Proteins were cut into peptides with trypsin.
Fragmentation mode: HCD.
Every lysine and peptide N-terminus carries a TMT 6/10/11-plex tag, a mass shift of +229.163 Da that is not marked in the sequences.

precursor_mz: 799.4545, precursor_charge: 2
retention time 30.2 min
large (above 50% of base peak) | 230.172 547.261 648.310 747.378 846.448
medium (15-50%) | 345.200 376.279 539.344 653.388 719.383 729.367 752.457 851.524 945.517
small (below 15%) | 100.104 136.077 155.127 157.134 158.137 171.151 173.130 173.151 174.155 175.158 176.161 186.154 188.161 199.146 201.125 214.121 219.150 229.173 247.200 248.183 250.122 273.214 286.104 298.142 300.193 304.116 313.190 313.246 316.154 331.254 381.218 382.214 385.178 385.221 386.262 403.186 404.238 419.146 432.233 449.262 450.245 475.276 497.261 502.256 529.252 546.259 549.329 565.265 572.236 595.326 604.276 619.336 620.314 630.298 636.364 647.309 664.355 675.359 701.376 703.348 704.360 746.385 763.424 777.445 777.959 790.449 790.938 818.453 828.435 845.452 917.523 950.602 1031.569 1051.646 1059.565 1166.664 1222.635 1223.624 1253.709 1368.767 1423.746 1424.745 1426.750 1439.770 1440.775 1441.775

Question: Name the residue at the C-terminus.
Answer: K, lysine.

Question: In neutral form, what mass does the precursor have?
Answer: (m/z − 1.00728) × 2 = 1596.894 Da.

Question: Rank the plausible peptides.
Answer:
1) DSDTVVVNYK [0.99]

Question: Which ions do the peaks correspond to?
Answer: 136.077 [imm(Y)] | 171.151 [int. VV-CO] | 173.130 [int. TV-CO] | 199.146 [int. VV] | 201.125 [int. TV] | 214.121 [int. VN] | 230.172 [whole tag] | 286.104 [int. SDT-H2O] | 298.142 [int. DTV-H2O] | 300.193 [int. TVV] | 304.116 [int. SDT] | 313.190 [int. VVN] | 316.154 [int. DTV] | 345.200 [b1] | 376.279 [y1] | 403.186 [int. SDTV] | 404.238 [a2] | 432.233 [b2] | 529.252 [b3-H2O] | 539.344 [y2] | 547.261 [b3] | 620.314 [a4] | 630.298 [b4-H2O] | 636.364 [y3-NH3] | 648.310 [b4] | 653.388 [y3] | 719.383 [a5] | 729.367 [b5-H2O] | 747.378 [b5] | 752.457 [y4] | 790.449 [precursor-H2O(2+)] | 790.938 [precursor-NH3(2+)] | 818.453 [a6] | 828.435 [b6-H2O] | 846.448 [b6] | 851.524 [y5] | 917.523 [a7] | 945.517 [b7] | 950.602 [y6] | 1031.569 [a8] | 1051.646 [y7] | 1059.565 [b8] | 1166.664 [y8] | 1222.635 [b9] | 1253.709 [y9]

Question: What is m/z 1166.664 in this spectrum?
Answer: m/z 1166.664: y8, the last 8 residues (DTVVVNYK), charge 1+.

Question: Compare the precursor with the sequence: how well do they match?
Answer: Calc. m/z 799.4455, error +11.2 ppm.